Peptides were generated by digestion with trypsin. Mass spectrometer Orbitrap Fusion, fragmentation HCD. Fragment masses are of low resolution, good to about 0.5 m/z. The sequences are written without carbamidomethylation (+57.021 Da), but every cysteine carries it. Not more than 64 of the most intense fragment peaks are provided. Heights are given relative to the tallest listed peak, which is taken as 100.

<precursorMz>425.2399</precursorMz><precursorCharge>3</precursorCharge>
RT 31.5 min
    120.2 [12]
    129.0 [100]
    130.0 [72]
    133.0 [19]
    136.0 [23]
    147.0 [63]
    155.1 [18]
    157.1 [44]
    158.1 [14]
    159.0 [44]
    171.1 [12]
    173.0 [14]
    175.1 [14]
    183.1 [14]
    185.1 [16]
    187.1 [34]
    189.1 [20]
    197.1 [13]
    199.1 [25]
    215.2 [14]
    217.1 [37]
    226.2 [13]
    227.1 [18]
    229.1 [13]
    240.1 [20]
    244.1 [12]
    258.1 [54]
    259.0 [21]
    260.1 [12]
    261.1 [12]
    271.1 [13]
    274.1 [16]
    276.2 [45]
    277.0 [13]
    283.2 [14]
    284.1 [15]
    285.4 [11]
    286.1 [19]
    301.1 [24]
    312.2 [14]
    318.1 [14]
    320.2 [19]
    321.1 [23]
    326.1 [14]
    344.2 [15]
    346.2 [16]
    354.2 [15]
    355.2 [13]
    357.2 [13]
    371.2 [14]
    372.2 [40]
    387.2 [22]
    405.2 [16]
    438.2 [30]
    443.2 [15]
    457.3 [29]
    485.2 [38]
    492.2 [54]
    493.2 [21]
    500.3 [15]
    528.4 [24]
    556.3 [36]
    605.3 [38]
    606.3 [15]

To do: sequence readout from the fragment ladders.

The precursor, m/z 425.2399 with charge state 3+, has neutral mass 1272.698 Da.

Start at 19.018 (water plus a proton) and follow the y series from the C-terminus:
y1 147.0: +128.0 = K/Q
y2 276.2: +129.2 = E
y3 405.2: +129.0 = E
y4 492.2: +87.0 = S
y5 605.3: +113.1 = L/I
Step from the last y ion to MH+: 668.4 = a gap of unknown composition

The b-ion series, read from the N-terminus, with a start of 1.007 (one proton):
b? 301.1: +300.1 = a mass that would fit H + Y, or N + W
b? 372.2: +71.1 = A
b? 485.2: +113.0 = L/I
b? 556.3: +71.1 = A

Across the two ladders, b 556.3 to the complement of y 605.3: 113.1 = L/I

What the steps support is [300.1 Da]ALALLSEE(K/Q); they leave the rest open. Leu and Ile weigh the same, so both are written L.

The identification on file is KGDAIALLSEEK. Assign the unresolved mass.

300.1: KGD, 300.143 by calculation
The whole peptide comes to 1272.693 Da, against 1272.698 measured.

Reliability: 99%
Assigned peaks:
- 147.0: y1
- 276.2: y2
- 405.2: y3
- 492.2: y4
- 605.3: y5
- 301.1: b3
- 372.2: b4
- 485.2: b5
- 556.3: b6
- 387.2: y3-H2O
- 283.2: b3-H2O
- 284.1: b3-NH3
- 354.2: b4-H2O
- 493.2: y4 isotope
- 606.3: y5 isotope